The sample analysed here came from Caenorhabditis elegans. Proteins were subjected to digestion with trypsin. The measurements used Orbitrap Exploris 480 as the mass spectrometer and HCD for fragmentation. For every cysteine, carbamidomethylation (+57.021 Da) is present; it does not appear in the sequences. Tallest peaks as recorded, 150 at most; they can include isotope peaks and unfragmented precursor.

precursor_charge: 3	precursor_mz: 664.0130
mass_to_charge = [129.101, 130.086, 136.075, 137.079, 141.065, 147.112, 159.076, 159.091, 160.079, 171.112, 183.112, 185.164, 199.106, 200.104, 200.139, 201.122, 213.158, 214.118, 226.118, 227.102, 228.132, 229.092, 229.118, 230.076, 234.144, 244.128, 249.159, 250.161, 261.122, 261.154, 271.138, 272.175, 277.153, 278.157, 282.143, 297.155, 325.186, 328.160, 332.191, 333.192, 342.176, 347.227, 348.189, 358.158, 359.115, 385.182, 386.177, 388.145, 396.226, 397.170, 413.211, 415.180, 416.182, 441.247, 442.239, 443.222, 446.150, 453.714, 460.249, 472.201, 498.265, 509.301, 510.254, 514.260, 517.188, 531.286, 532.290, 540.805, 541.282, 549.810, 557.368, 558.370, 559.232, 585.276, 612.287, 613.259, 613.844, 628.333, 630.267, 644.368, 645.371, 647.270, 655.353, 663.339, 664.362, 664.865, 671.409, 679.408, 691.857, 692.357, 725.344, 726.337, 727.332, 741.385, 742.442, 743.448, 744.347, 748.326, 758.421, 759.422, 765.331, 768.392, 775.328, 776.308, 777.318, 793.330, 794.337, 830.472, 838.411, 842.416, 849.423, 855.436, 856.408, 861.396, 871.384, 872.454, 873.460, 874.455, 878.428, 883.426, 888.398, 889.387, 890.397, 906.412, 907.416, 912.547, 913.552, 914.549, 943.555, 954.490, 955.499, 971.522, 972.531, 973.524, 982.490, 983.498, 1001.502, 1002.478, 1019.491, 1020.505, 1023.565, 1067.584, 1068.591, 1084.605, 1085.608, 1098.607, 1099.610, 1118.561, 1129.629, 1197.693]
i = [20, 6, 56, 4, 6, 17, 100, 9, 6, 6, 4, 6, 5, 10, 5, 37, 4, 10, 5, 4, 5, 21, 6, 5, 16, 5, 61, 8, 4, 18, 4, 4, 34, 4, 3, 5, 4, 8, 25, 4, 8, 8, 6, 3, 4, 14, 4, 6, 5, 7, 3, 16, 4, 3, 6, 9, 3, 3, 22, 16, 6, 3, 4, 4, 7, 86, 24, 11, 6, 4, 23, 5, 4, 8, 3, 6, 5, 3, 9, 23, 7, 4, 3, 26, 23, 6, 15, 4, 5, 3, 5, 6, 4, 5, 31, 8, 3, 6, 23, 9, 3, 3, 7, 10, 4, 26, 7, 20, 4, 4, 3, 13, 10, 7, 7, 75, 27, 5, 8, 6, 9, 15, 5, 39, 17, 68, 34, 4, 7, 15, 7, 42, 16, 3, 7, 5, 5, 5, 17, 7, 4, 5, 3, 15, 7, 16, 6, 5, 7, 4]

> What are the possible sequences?
- YLASNDELLVNNIAQANK (99%)

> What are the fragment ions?
int. AS 159.076, y5 531.286, y8 872.454, a2 249.159, Y immonium 136.075, y9 971.522, b8 906.412, b2 277.153, y8 iso1 873.460, b7 793.330, y3 332.191, y5 iso1 532.290, y6 644.368, y4 460.249, int. NN 229.092, y1-H2O 129.101, y2 261.154, b9 1019.491, b8 iso1 907.416, y1 147.112, y9 iso1 972.531, int. NDEL 472.201, y9-NH3 954.490, y10 1084.605, b8-NH3 889.387, int. AQAN 385.182, y8-NH3 855.436, b7-NH3 776.308, int. VN 214.118, int. AQ 200.104, b8-H2O 888.398, y4-NH3 443.222, int. NNI 342.176, int. VNN 328.160, a2 iso1 250.161, b7 iso1 794.337, y10 iso1 1085.608, y6 iso1 645.371, y9-NH3 iso1 955.499, b7-H2O 775.328, int. LV-CO 185.164, y1-NH3 130.086, int. ASND 388.145, y4-H2O 442.239, int. AS iso1 160.079, b3 348.189, int. AS-H2O 141.065, y10-NH3 1067.584, int. ND 230.076, int. NI-CO 200.139, b8-NH3 iso1 890.397, y2-NH3 244.128, y7-NH3 741.385, b9-NH3 1002.478, b10 1118.561, int. NI 228.132, int. NDE 359.115, Y immonium iso1 137.079, b6-NH3 647.270, y3 iso1 333.192, int. AQA 271.138, y11 1197.693, b2 iso1 278.157, b7-NH3 iso1 777.318, int. LV 213.158, y5-NH3 514.260, y10-NH3 iso1 1068.591, int. NNIA 413.211, y12-NH3^2 655.353, int. SNDE 446.150, int. DEL 358.158